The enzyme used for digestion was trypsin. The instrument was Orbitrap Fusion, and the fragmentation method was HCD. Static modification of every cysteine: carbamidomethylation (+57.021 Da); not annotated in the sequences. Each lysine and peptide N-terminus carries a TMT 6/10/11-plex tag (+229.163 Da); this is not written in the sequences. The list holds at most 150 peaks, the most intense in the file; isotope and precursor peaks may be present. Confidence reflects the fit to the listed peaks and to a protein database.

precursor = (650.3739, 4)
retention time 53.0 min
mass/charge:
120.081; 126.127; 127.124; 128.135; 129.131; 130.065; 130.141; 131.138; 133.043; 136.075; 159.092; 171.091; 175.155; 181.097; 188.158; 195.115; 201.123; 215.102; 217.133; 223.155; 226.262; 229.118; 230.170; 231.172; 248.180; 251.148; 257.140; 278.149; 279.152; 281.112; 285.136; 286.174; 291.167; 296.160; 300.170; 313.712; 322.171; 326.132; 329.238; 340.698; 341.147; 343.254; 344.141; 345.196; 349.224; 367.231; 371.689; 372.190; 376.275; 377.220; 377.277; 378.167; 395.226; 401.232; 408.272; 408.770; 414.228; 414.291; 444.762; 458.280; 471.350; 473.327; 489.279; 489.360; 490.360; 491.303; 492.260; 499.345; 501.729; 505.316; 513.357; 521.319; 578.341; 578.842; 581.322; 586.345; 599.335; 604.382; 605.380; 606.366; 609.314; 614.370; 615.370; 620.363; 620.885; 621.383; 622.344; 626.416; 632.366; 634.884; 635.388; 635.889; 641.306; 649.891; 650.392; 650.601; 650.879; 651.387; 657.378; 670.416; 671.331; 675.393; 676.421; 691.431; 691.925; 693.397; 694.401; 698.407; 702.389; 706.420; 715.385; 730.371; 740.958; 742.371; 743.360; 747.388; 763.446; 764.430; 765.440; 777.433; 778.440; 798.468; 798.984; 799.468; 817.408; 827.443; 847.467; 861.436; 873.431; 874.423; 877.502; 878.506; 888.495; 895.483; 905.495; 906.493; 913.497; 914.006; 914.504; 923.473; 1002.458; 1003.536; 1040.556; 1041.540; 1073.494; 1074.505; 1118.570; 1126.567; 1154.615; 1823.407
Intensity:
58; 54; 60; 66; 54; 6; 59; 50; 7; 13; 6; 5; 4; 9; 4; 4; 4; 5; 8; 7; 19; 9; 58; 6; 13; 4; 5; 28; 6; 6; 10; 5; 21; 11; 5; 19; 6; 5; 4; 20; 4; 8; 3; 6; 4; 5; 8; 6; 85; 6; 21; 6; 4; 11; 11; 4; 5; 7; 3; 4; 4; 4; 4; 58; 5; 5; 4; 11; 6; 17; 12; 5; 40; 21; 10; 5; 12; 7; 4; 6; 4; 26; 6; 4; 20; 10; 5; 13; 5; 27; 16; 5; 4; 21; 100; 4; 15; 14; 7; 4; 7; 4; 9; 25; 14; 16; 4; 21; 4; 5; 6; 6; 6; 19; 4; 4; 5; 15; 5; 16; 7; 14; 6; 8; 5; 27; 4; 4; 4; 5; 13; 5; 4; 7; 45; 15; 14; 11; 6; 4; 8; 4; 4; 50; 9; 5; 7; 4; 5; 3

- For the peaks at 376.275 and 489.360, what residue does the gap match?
  A gap of 113.085 fits leucine or isoleucine (L/I), residue mass 113.084.

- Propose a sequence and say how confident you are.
  DLKPENILVDN[Deamidated]DFHIK
Confidence in the match: 95%

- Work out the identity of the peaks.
  y1 +K 376.275, y2 +I 489.360, y3 +H 626.416, y3²⁺ 313.712, y5²⁺ +DF 444.762, y6 +N[Deamidated] 1003.536, y7 +D 1118.570, y8²⁺ +V 609.314, b1 +D 345.196, b2 +L 458.280, b3²⁺ +K 408.272, b5²⁺ +PE 521.319, b6²⁺ +N 578.341, b7²⁺ +I 634.884, b9²⁺ +LV 740.958, b10²⁺ +D 798.468, b12²⁺ +N[Deamidated]D 913.497, y2-H2O 471.350, b11-NH3²⁺ 847.467, internal-PEN 341.147, imm. F 120.081, whole tag 230.170, reporter ion 126.127, reporter ion 127.124, reporter ion 128.135, reporter ion 129.131, reporter ion 130.141, reporter ion 131.138, whole tag 13C 231.172, y1 13C 377.277, b3²⁺ 13C 408.770, y2 13C 490.360, b6²⁺ 13C 578.842, b7²⁺ 13C 635.388, b7²⁺ 13C2 635.889, b12²⁺ 13C 914.006, b12²⁺ 13C2 914.504

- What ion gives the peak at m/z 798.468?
  m/z 798.468 is identified as b10²⁺, representing the first 10 residues (DLKPENILVD), charge 2+.

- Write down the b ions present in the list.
  b1, b2, b3, b5, b6, b7, b9, b10 and b12.

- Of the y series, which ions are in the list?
  y1, y2, y3, y5, y6, y7 and y8.

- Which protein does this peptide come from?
  Receptor-interacting serine/threonine-protein kinase 1 (RIPK1, Q13546), residues 138 to 153.